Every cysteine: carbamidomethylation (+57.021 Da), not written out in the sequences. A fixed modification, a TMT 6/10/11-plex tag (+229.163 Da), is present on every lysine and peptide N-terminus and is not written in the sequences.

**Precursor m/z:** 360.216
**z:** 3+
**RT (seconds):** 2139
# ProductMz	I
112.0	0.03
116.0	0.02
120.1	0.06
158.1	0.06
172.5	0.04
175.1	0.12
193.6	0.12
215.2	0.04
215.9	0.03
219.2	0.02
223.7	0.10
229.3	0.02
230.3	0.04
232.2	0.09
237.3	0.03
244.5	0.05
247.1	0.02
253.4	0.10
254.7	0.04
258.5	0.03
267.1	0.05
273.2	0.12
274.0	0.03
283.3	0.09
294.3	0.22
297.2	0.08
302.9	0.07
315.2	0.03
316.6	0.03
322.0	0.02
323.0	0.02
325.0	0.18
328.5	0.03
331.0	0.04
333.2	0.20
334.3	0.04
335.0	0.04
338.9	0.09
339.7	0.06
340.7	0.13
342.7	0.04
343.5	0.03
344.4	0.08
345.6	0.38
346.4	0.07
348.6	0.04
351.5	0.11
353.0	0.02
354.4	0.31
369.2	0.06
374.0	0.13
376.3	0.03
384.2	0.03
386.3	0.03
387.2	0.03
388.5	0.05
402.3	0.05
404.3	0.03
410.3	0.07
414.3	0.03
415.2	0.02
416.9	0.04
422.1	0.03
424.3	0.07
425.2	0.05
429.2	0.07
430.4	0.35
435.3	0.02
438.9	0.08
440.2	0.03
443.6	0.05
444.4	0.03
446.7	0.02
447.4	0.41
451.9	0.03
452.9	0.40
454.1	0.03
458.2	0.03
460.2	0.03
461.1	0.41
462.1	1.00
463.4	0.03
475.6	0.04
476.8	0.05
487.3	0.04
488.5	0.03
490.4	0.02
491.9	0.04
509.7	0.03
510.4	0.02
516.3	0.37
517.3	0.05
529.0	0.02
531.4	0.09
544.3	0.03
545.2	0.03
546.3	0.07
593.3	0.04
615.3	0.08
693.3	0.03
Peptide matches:
1. RFVNTGR, 99%
Chemical formula: C44[13C]4H80N15[15N]O12 | Share of listed intensity explained: 28% | Cleavages seen: 6 of 6 | Protein match: RNA helicase (PAPYR_24, A0ABQ8UVD2) | Order taken from the database: none
Fragment matches:
120.1 → F immonium
175.1 → y1
193.6 → b1++
232.2 → y2
333.2 → y3
354.4 → precursor-H2O+++
374.0 → b4++
386.3 → b1
447.4 → y4
452.9 → b6++
516.3 → b2-NH3
517.3 → b2-NH3 13C
546.3 → y5

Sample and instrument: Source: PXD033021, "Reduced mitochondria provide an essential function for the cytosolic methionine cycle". Source species: Paratrimastix pyriformis. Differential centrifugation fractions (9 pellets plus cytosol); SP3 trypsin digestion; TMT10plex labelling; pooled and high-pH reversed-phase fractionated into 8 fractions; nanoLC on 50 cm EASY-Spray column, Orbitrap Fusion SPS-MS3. Conditions of this sample: material: cells; tmt channels: differential centrifugation subcellular fractions (LOPIT). The sample was digested using trypsin. The peptide ions were fragmented by CID; the mass spectrometer was Orbitrap Fusion. MS2 resolution: low (0.5 m/z tolerance).